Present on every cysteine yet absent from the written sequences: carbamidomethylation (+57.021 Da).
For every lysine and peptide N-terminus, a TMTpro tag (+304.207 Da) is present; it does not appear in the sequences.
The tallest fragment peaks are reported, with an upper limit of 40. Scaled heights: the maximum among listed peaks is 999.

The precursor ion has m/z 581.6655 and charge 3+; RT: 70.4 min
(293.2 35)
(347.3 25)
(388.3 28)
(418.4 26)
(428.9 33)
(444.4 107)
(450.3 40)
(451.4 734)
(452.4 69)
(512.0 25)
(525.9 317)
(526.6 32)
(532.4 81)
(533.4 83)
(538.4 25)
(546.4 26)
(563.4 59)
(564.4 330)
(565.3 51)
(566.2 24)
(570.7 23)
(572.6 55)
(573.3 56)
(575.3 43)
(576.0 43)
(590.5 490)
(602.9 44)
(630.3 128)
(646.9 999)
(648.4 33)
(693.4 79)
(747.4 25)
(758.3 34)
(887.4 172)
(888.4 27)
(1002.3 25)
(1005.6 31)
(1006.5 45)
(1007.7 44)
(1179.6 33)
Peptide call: NLPEEYELK [confident]
Mods: only the fixed ones | Theoretical neutral mass: 1741.9747 Da | Precursor error: -0.0 ppm | Share of listed intensity explained: 79% | Bond coverage: 6 of 8 | Protein: DNA mismatch repair protein Msh6 (MSH6, P52701) | Observed mass: 1741.975 Da
Fragment ions:
- 451.4: y1
- 564.4: y2
- 693.4: y3
- 347.3: y3(2+)
- 428.9: y4(2+)
- 532.4: b2
- 758.3: b4
- 887.4: b5
- 444.4: b5(2+)
- 525.9: b6(2+)
- 1179.6: b7
- 590.5: b7(2+)
- 646.9: b8(2+)
- 546.4: y2-H2O
- 452.4: y1 isotope
- 565.3: y2 isotope
- 888.4: b5 isotope

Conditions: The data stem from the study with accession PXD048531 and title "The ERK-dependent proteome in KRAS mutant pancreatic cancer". The sample was taken from Homo sapiens. Urea lysis, reduction/alkylation, LysC/trypsin digestion, TMTpro 16-plex labelling, high-pH RP fractionation (24 proteome fractions; Fe-NTA then TiO2 phosphoenrichment), nanoLC C18 120 min on Orbitrap Fusion Lumos, SPS-MS3 for proteome, HCD MS2 for phosphoproteome. Experimental condition: material: cultured cells; health: pancreatic ductal adenocarcinoma (KRAS mutant); extract: total peptides (global proteome); multiplexed conditions: SCH772984 1 uM vs vehicle (DMSO), 1 h and 24 h; fraction: 15. Digestion: trypsin. Precursors were fragmented using CID; instrument: Orbitrap Fusion Lumos. Fragment masses are of low resolution, good to about 0.5 m/z.